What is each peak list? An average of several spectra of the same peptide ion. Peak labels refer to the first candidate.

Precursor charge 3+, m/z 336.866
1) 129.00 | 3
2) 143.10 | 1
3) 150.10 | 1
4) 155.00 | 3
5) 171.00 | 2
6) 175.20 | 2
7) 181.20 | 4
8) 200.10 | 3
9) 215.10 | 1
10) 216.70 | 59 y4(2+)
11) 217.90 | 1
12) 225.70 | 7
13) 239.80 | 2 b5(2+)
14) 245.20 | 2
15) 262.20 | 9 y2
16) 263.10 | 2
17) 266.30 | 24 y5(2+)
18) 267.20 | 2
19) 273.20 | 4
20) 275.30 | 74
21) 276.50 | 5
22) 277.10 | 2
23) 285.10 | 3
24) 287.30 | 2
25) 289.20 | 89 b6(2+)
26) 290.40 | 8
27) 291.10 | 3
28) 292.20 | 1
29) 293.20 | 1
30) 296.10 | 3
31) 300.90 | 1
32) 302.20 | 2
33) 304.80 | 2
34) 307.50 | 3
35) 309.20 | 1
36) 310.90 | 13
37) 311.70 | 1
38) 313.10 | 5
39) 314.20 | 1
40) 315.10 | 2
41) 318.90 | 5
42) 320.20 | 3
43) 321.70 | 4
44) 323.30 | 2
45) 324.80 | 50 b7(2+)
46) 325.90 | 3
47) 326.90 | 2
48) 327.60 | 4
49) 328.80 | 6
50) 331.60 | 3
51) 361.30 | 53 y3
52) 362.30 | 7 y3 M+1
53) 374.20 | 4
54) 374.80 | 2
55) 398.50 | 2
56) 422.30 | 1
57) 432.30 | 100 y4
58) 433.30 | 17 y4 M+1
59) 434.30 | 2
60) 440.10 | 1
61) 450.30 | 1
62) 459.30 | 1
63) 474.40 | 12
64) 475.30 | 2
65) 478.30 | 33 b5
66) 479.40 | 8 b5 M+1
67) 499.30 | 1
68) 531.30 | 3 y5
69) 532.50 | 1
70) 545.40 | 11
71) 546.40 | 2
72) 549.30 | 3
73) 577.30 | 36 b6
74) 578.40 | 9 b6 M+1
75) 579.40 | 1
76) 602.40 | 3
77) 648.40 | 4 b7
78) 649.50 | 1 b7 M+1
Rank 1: AHVGLVAVDK - high, 98%
Bond coverage: 4 of 9 | Residues whose order the peaks leave open: A1-L5, D9-K10

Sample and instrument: Sample organism: Gallus gallus. Tandem mass spectra were obtained by CID. MS2 resolution: low (0.5 m/z tolerance).